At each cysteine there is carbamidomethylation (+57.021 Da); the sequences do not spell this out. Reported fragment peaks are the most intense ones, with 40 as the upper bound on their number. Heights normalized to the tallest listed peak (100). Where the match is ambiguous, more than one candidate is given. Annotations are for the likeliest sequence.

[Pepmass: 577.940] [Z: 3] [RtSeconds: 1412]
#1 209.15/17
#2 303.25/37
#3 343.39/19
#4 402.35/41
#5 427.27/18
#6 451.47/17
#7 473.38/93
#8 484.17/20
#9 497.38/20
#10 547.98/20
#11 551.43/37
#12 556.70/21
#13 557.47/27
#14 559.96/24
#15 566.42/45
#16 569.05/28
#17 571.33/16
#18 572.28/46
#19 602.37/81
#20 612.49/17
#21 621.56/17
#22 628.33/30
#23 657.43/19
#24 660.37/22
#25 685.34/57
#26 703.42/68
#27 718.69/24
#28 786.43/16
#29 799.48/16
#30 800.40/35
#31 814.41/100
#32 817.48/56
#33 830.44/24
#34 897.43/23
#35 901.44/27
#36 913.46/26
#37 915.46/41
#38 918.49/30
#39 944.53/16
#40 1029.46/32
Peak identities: 303.25 = y3 | 402.35 = y4 | 473.38 = y5 | 602.37 = y6 | 703.42 = y7 | 817.48 = y8 | 918.49 = y9 | 209.15 = b2 | 427.27 = b4 | 484.17 = b5 | 571.33 = b6 | 628.33 = b7 | 685.34 = b8 | 343.39 = b8++ | 814.41 = b9 | 915.46 = b10 | 1029.46 = b11 | 799.48 = y8-H2O | 800.40 = y8-NH3 | 901.44 = y9-NH3 | 897.43 = b10-H2O | 556.70 = b12-H2O++ | 572.28 = precursor-H2O+++
Best hit: HAAFGSGGETNTEAVAGR
Confidence: 0.99
PTMs: none | Calculated mass: 1730.7972 Da | Share of listed intensity explained: 70% | Backbone bonds with an ion: 13 of 17 | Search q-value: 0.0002 | Observed mass: 1730.798 Da

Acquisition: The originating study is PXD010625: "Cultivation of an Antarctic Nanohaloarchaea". Conditions of this sample: run type: fraction series; organism: Candidatus Nanohaloarchaeum antarcticus with Halorubrum lacusprofundi (enrichment co-culture); material: cells (whole cell protein extract); extract: SDS-PAGE gel slice, in-gel trypsin digest; fraction: gel slice 52-95 kDa. Digestion protease: trypsin. Mass spectrometer: Orbitrap Fusion Lumos. Expect fragment mass errors of up to 0.5 m/z.